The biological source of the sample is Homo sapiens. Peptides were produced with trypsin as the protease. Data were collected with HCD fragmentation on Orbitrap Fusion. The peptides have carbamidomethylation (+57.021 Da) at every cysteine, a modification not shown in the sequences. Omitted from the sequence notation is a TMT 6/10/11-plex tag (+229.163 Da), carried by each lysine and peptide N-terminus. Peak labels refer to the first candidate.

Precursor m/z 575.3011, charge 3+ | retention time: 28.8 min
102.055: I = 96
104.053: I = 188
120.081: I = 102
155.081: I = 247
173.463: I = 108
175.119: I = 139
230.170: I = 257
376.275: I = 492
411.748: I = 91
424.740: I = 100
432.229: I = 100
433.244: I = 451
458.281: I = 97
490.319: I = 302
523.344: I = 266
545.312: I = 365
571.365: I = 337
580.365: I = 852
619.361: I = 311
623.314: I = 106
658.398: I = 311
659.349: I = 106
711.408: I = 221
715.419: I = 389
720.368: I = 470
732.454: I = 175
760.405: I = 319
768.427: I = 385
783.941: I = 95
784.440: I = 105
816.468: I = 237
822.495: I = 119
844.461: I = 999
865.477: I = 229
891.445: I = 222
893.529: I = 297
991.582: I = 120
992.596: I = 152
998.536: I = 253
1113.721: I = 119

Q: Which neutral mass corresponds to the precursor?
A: The calculation (m/z − 1.00728) × 3 returns 1722.881 Da.

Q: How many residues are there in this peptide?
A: 13 residues.

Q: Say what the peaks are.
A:
* 175.119 = y1
* 623.314 = y5
* 720.368 = y6
* 545.312 = b3
* 659.349 = b4
* 760.405 = b5
* 891.445 = b6
* 102.055 = E immonium
* 104.053 = M immonium
* 120.081 = F immonium
* 230.170 = whole tag

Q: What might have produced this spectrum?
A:
1) VSENTMLPFVSN[Deamidated]R (prob. 0.90)